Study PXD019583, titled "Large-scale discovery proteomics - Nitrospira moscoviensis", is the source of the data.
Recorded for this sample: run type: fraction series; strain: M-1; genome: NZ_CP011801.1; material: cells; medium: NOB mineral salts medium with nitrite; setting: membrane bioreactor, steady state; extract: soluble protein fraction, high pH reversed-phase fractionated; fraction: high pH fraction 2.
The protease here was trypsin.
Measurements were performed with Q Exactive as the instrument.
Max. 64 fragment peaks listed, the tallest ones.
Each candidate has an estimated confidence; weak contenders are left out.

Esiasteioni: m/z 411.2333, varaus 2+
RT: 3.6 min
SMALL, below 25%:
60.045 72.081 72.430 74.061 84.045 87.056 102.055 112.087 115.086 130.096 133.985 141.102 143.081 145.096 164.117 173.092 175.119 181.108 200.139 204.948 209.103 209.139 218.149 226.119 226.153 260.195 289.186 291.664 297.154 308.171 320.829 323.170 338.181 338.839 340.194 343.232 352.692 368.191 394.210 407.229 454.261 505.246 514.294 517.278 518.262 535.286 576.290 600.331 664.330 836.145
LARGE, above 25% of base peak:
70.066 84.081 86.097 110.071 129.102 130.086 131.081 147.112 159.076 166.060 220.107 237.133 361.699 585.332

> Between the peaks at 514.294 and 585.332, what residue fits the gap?
The gap comes to 71.038. The residue that fits is alanine (A), residue mass 71.037.

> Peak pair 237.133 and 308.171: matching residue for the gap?
The two peaks differ by 71.038; this matches alanine (A), residue mass 71.037.

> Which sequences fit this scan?
VHAGPAAAK, confident

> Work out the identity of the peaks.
[(129.102, "y1-H2O"), (110.071, "imm H"), (361.699, "y8++"), (84.081, "imm K-NH3"), (237.133, "b2"), (147.112, "y1"), (585.332, "y7"), (70.066, "imm P"), (130.086, "y1-NH3"), (72.081, "imm V"), (209.139, "a2"), (514.294, "y6"), (218.149, "y2"), (289.186, "y3"), (308.171, "b3"), (297.154, "internal AGPA"), (226.119, "internal AGP"), (338.181, "b8++"), (200.139, "y2-H2O")]

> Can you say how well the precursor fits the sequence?
Error -4.2 ppm vs. calculated m/z 411.2350.